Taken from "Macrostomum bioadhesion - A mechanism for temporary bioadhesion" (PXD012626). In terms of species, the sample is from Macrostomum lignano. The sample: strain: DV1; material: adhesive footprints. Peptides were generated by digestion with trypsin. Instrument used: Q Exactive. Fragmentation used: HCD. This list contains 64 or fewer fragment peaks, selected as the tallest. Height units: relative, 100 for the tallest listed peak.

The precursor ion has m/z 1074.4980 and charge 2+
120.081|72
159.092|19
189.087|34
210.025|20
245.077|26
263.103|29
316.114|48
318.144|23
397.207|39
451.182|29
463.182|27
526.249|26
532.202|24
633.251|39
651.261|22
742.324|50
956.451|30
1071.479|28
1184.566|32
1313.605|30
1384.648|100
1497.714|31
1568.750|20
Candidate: TSFDEAIAELDTLSEESYK, 0.99
PTMs: none
Chemical formula: C93H142N20O38
Theoretical neutral mass: 2146.9794 Da
Precursor mass error: +1.0 ppm
Cleavages seen: 12 of 18
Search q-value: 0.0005
Measured neutral mass: 2146.981 Da
Peak identities: y(12) = 1384.65, Imm-F = 120.08, y(6) = 742.32, internal DEA = 316.11, b(6)-H2O = 633.25, y(3) = 397.21, b(2) = 189.09, y(10) = 1184.57, y(13) = 1497.71, y(11) = 1313.61, y(8) = 956.45, internal FD = 263.10, b(4) = 451.18, y(9) = 1071.48, internal FDEA = 463.18, internal DE = 245.08, y(4) = 526.25, b(3)-H2O = 318.14, b(6) = 651.26, y(14) = 1568.75